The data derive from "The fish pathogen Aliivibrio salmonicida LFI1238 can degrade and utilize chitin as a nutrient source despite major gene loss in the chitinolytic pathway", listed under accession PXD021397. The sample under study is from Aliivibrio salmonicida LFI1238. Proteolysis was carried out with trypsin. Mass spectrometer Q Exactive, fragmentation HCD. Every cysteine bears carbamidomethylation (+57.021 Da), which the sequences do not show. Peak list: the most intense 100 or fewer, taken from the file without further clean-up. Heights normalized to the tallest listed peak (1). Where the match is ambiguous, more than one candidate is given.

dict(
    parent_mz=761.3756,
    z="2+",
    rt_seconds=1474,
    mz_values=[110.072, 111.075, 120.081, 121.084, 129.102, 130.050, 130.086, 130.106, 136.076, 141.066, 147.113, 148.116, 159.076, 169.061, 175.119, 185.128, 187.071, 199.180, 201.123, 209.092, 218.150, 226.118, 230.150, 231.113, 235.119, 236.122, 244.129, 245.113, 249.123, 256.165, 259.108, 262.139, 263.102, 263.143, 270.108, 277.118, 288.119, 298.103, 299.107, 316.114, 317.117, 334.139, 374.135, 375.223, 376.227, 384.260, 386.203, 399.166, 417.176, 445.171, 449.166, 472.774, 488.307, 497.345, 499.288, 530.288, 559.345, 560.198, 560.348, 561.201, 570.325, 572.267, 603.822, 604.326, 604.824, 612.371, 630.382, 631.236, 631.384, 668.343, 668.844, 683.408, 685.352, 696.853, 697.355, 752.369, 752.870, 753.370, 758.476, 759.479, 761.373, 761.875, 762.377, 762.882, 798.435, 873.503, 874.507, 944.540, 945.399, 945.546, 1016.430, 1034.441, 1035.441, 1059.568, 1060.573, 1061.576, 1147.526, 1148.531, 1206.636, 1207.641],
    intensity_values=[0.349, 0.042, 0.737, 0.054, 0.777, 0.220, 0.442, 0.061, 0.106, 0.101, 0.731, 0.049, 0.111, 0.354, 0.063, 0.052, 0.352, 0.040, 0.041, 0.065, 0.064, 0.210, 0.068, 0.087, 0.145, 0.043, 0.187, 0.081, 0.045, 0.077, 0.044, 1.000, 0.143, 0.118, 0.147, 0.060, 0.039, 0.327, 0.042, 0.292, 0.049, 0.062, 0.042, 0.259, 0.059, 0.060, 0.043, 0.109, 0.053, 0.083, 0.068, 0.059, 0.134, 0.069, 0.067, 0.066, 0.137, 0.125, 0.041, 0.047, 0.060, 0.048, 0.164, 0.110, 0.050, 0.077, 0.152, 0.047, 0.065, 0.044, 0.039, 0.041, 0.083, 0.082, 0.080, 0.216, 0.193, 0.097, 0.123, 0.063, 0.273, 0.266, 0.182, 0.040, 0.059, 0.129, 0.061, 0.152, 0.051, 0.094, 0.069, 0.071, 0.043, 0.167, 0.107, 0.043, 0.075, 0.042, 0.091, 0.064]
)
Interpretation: EGEFDADKAALIDK (prob. 99%)
PTMs: none | Chemical formula: C66H104N16O25 | Calculated mass: 1520.7359 Da | Explained intensity: 82% | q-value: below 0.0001 | From protein: ATP phosphoribosyltransferase (hisG, B6EJ87) | Location: 198-211 | Precursor neutral mass: 1520.737 Da | Stretches of unproven order: none
Peaks accounted for:
| m/z | ion |
|---|---|
| 147.113 | y_1 |
| 262.139 | y_2 |
| 375.223 | y_3 |
| 488.307 | y_4 |
| 559.345 | y_5 |
| 630.382 | y_6 |
| 758.476 | y_7 |
| 873.503 | y_8 |
| 944.540 | y_9 |
| 472.774 | y_9^2 |
| 1059.568 | y_10 |
| 530.288 | y_10^2 |
| 1206.636 | y_11 |
| 603.822 | y_11^2 |
| 668.343 | y_12^2 |
| 696.853 | y_13^2 |
| 187.071 | b_2 |
| 316.114 | b_3 |
| 1034.441 | b_10 |
| 1147.526 | b_11 |
| 129.102 | y_1-H2O |
| 130.086 | y_1-NH3 |
| 244.129 | y_2-H2O |
| 245.113 | y_2-NH3 |
| 612.371 | y_6-H2O |
| 169.061 | b_2-H2O |
| 298.103 | b_3-H2O |
| 445.171 | b_4-H2O |
| 560.198 | b_5-H2O |
| 631.236 | b_6-H2O |
| 945.399 | b_9-H2O |
| 1016.430 | b_10-H2O |
| 159.076 | a_2 |
| 288.119 | a_3 |
| 752.369 | prec-H2O^2 |
| 761.373 | prec^2 |
| 185.128 | AL internal |
| 249.123 | EF-CO internal |
| 256.165 | AAL internal |
| 259.108 | EF-H2O internal |
| 263.102 | FD internal |
| 277.118 | EF internal |
| 334.139 | GEF internal |
| 384.260 | KAAL internal |
| 386.203 | ADKA internal |
| 449.166 | GEFD internal |
| 120.081 | imm F |
| 121.084 | imm F isotope |
| 130.106 | y_1-H2O isotope |
| 148.116 | y_1 isotope |
| 263.143 | y_2 isotope |
| 299.107 | b_3-H2O isotope |
| 317.117 | b_3 isotope |
| 376.227 | y_3 isotope |
| 560.348 | y_5 isotope |
| 561.201 | b_5-H2O isotope |
| 604.326 | y_11^2 isotope |
| 604.824 | y_11^2 2nd isotope |
| 631.384 | y_6 isotope |
| 668.844 | y_12^2 isotope |
| 697.355 | y_13^2 isotope |
| 752.870 | prec-H2O^2 isotope |
| 753.370 | prec-H2O^2 2nd isotope |
| 759.479 | y_7 isotope |
| 761.875 | prec^2 isotope |
| 762.377 | prec^2 2nd isotope |
| 762.882 | prec^2 3rd isotope |
| 874.507 | y_8 isotope |
| 945.546 | y_9 isotope |
| 1035.441 | b_10 isotope |
| 1060.573 | y_10 isotope |
| 1061.576 | y_10 2nd isotope |
| 1148.531 | b_11 isotope |
| 1207.641 | y_11 isotope |